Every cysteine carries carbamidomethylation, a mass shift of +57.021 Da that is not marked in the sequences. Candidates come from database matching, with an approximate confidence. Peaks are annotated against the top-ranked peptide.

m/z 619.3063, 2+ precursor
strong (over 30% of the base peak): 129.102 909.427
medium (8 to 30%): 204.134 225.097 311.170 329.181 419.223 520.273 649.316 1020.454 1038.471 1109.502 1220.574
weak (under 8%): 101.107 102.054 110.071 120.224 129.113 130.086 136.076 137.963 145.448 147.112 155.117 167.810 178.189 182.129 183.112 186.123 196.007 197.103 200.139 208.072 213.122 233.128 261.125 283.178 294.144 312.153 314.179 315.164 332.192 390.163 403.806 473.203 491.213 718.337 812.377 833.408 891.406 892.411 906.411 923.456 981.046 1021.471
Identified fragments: 147.112 = y1 +K | 204.134 = y2 +G | 332.192 = y3 +Q | 419.223 = y4 +S | 520.273 = y5 +T | 649.316 = y6 +E | 812.377 = y7 +Y | 909.427 = y8 +P | 1038.471 = y9 +E | 1109.502 = y10 +A | 200.139 = b2 +KA | 329.181 = b3 +E | 718.337 = b6 +PYE | 906.411 = b8 +TS | 129.102 = y1-18 | 130.086 = y1-17 | 186.123 = y2-18 | 314.179 = y3-18 | 315.164 = y3-17 | 892.411 = y8-17 | 1020.454 = y9-18 | 182.129 = b2-18 | 183.112 = b2-17 | 311.170 = b3-18 | 312.153 = b3-17 | 101.107 = a1 | 233.128 = internal PY-28 | 261.125 = internal PY | 390.163 = internal EPY | 491.213 = internal PYET | 102.054 = imm E | 136.076 = imm Y
What it could be:
1) KAEPYETSQGK, very high, 99%
PTMs: none | Monoisotopic mass: 1236.5986 Da | Error: -0.5 ppm | Cleavages seen: 10 of 10 | Measured neutral mass: 1236.598 Da | Residues whose order the peaks leave open: none

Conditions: The sample was digested using trypsin. These spectra were measured on Orbitrap Fusion Lumos.